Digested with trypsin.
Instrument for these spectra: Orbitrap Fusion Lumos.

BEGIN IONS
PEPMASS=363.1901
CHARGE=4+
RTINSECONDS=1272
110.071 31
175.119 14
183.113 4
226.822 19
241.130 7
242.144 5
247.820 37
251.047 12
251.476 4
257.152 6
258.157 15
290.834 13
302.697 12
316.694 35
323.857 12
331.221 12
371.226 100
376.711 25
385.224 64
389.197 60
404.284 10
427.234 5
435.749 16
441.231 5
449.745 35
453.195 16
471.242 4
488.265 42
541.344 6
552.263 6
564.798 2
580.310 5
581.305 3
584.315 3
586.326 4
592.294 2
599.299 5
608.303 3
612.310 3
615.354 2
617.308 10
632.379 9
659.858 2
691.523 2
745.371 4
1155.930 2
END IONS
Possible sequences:
  [TMTpro]-RGNHEVMM[Oxidation]R, probability 80%
  [TMTpro]-RGNHEVM[Oxidation]MR, probability 20%
Peak labels, taking the likeliest candidate: 175.119 = y1; 453.195 = y3; 552.263 = y4; 632.379 = b3; 316.694 = b3 2+; 385.224 = b4 2+; 257.152 = b4 3+; 449.745 = b5 2+; 564.798 = b7 2+; 258.157 = y2-CH4SO; 389.197 = y3-CH4SO; 488.265 = y4-CH4SO; 617.308 = y5-CH4SO; 615.354 = b3-NH3; 376.711 = b4-NH3 2+; 441.231 = b5-NH3 2+; 110.071 = imm. H